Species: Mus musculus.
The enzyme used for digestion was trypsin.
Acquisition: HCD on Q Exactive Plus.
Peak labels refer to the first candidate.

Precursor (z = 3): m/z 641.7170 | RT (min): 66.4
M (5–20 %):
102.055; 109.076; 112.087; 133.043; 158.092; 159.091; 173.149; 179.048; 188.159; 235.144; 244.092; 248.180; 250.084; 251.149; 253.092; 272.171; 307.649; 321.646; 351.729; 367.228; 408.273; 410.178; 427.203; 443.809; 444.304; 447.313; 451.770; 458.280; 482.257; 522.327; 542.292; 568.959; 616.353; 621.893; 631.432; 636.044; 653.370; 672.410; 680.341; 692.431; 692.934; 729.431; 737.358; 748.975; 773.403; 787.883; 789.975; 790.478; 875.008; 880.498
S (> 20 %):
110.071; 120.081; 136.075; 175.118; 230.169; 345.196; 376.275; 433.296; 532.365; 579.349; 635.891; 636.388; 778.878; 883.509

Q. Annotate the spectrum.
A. 175.118 = y1+, 427.203 = y3+, 653.370 = y5+, 880.498 = y7+, 789.975 = y11++, 345.196 = b1+, 458.280 = b2+, 408.273 = b3++, 522.327 = b5++, 579.349 = b6++, 635.891 = b7++, 692.431 = b8++, 748.975 = b9++, 158.092 = y1-NH3+, 410.178 = y3-NH3+, 636.044 = precursor-NH3+++, 102.055 = imm(E), 110.071 = imm(H), 112.087 = imm(R-NH3), 230.169 = cleaved tag, 636.388 = b7++ isotope, 692.934 = b8++ isotope

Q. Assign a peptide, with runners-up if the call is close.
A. (+229.16)-DLK(+229.16)VENILLHDR (99%)

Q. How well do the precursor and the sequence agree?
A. The theoretical value, m/z 641.7191, yields a relative error of -3.3 ppm.

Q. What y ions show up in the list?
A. y1, y3, y5, y7 and y11.